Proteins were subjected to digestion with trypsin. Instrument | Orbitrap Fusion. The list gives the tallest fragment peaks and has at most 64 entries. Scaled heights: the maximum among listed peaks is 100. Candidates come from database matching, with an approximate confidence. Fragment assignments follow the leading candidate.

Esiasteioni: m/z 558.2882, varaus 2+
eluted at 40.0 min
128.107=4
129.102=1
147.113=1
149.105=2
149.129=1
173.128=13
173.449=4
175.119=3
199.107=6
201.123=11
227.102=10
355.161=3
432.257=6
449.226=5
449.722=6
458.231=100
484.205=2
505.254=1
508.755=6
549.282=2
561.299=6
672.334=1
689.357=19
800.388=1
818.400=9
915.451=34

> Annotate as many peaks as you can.
175.12 is y1, 432.26 is y4, 561.30 is y5, 689.36 is y6, 818.40 is y7, 915.45 is y8, 458.23 is y8++, 508.76 is y9++, 201.12 is b2, 672.33 is y6-NH3, 800.39 is y7-H2O, 449.23 is y8-H2O++, 173.13 is a2, 549.28 is prec-H2O++, 199.11 is internal TP, 227.10 is internal PE, 355.16 is internal PEQ, 484.21 is internal PEQE

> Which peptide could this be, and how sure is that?
VTPEQESAVR - confident, 99%